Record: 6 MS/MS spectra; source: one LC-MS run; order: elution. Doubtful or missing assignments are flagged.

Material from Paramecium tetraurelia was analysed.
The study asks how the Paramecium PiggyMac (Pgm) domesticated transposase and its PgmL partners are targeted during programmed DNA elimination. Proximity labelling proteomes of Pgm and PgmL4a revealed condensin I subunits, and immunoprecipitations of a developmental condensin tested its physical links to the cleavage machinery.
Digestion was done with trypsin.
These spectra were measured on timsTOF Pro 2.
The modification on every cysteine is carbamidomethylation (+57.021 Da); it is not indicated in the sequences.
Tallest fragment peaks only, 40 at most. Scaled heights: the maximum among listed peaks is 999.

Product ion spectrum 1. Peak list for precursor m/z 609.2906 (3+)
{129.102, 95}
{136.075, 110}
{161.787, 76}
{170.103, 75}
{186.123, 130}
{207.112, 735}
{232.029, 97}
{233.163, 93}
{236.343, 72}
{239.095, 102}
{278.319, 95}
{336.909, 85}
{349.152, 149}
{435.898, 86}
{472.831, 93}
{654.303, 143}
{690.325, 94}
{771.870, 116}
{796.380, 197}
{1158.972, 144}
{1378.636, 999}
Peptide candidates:
1. SFNVAGDRPGQQSSGYR - 0.85
Peak assignments: immonium Y = 136.075 | a2 = 207.112 | b3 = 349.152 | y12²⁺ = 654.303 | y15²⁺ = 796.380 | y13 = 1378.636

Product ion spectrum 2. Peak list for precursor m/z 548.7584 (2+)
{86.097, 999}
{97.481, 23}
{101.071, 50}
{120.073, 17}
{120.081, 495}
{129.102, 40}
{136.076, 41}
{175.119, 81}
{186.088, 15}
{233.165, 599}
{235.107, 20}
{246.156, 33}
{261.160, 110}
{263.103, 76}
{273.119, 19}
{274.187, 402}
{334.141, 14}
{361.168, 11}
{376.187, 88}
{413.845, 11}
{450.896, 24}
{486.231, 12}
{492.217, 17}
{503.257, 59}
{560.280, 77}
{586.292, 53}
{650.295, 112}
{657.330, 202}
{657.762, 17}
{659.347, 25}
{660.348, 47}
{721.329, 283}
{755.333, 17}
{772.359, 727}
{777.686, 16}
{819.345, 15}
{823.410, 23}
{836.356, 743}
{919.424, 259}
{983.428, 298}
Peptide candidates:
1. LFDGIESCR - 0.45
Peak assignments: immonium L/I = 86.097 | immonium F = 120.081 | y1 = 175.119 | a2 = 233.165 | int. FD-CO = 235.107 | b2 = 261.160 | int. FD = 263.103 | y6²⁺ = 361.168 | b3 = 376.187 | y8²⁺ = 492.217 | b6-H2O = 657.330 | y6 = 721.329 | y7 = 836.356 | y8 = 983.428

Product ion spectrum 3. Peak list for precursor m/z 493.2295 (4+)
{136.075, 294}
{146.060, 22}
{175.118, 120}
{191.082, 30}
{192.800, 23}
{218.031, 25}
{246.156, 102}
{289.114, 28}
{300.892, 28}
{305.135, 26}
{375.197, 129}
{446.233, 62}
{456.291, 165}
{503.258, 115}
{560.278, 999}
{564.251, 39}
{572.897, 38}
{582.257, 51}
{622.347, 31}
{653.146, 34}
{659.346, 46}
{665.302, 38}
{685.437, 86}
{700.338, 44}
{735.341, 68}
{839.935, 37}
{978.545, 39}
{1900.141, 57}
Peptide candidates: no confident match

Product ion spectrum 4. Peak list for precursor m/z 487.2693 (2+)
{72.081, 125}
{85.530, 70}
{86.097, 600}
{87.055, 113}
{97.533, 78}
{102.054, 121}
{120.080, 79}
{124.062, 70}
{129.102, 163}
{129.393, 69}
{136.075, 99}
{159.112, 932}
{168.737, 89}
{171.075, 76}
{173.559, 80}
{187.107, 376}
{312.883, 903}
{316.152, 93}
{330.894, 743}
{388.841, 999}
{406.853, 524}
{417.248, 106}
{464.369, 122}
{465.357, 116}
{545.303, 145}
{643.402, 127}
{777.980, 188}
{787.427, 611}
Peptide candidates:
1. SVELQELR - 0.60
Peak assignments: immonium V = 72.081 | immonium L/I = 86.097 | immonium E = 102.054 | a2 = 159.112 | b2 = 187.107 | b3 = 316.152 | y3 = 417.248 | y4 = 545.303 | y6 = 787.427

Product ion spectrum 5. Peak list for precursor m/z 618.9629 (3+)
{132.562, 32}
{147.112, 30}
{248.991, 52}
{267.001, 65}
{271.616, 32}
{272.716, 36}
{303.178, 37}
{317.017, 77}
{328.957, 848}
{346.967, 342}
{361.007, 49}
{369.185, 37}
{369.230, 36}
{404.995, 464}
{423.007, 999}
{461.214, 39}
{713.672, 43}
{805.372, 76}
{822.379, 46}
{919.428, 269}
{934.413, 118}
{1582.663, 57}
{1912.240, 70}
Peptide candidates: no peptide assigned

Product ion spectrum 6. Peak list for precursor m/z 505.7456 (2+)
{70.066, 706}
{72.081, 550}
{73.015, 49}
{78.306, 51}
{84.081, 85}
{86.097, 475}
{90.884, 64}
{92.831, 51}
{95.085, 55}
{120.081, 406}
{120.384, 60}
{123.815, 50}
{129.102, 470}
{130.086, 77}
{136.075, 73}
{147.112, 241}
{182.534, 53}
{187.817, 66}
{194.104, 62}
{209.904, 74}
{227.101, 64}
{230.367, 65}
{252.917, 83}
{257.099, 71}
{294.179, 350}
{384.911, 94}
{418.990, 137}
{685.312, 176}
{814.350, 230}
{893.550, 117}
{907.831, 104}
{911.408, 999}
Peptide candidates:
1. VPEDFEFK - 0.90
Peak assignments: immonium P = 70.066 | immonium V = 72.081 | immonium K-NH3 = 84.081 | immonium F = 120.081 | y1-H2O = 129.102 | y1-NH3 = 130.086 | y1 = 147.112 | int. PE = 227.101 | y2 = 294.179 | y5 = 685.312 | y6 = 814.350 | y7 = 911.408